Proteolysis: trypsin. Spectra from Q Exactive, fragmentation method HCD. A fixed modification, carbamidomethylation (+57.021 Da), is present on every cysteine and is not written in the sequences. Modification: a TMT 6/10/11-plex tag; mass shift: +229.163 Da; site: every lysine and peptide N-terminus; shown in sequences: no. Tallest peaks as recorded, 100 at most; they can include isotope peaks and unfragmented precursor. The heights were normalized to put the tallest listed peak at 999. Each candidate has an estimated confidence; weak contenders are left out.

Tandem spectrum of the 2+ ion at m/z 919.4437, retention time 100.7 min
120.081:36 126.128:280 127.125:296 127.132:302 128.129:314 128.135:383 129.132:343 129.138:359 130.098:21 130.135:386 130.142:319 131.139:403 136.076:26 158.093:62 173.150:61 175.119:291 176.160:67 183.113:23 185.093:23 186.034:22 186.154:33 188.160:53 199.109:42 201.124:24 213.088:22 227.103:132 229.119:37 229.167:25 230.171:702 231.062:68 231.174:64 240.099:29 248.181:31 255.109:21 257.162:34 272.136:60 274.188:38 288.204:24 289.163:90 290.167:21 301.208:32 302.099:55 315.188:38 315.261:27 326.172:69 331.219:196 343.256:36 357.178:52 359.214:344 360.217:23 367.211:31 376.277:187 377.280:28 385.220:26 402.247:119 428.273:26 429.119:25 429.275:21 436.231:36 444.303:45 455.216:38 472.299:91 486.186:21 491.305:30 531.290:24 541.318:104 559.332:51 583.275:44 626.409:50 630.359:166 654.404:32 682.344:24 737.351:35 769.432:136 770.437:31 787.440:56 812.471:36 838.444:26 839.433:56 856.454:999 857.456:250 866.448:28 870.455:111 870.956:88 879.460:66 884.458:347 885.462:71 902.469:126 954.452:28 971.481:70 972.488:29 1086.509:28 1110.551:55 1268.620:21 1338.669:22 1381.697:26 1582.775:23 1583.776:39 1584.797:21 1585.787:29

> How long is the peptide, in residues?
Peptide length = 13 residues.

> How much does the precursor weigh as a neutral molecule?
1836.873 Da [(m/z − 1.00728) × 2].

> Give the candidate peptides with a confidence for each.
ELS[Phospho]LDDPEVEQVR (99%)

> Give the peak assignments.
{"126.128": "reporter", "127.125": "reporter", "127.132": "reporter", "128.129": "reporter", "128.135": "reporter", "129.132": "reporter", "129.138": "reporter", "130.135": "reporter", "130.142": "reporter", "131.139": "reporter", "158.093": "y1-NH3", "175.119": "y1", "185.093": "internal DP-CO", "199.109": "internal PE-CO", "201.124": "internal LD-CO", "213.088": "internal DP", "227.103": "internal PE", "229.119": "internal LD", "230.171": "whole tag", "231.062": "internal DD", "231.174": "whole tag M+1", "257.162": "y2-NH3", "274.188": "y2", "326.172": "internal PEV", "331.219": "a1", "357.178": "internal VEQ", "359.214": "b1", "360.217": "b1 M+1", "385.220": "y3-NH3", "402.247": "y3", "444.303": "a2", "455.216": "internal PEVE", "472.299": "b2", "531.290": "y4", "541.318": "b3-H3PO4", "583.275": "internal PEVEQ", "630.359": "y5", "654.404": "b4-H3PO4", "682.344": "internal PEVEQV", "769.432": "b5-H3PO4", "770.437": "b5-H3PO4 M+1", "838.444": "y7-H2O", "839.433": "y7-NH3", "856.454": "y7", "857.456": "y7 M+1", "870.455": "parent-H3PO4²⁺", "870.956": "parent-H3PO4²⁺ M+1", "884.458": "b6-H3PO4", "885.462": "b6-H3PO4 M+1", "954.452": "y8-NH3", "971.481": "y8", "972.488": "y8 M+1", "1086.509": "y9", "1110.551": "b8-H3PO4", "1268.620": "y11-H3PO4", "1338.669": "b10-H3PO4", "1381.697": "y12-H3PO4"}

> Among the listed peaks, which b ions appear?
b1 and b2.

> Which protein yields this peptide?
Alanyl-tRNA editing protein Aarsd1 (Aarsd1, Q3THG9), residues 172 to 184 (other genes whose proteins hold it: 1).

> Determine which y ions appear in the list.
y1, y2, y3, y4, y5, y7, y8 and y9.

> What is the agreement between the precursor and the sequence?
With a calculated m/z of 919.4427, the error comes to +1.0 ppm.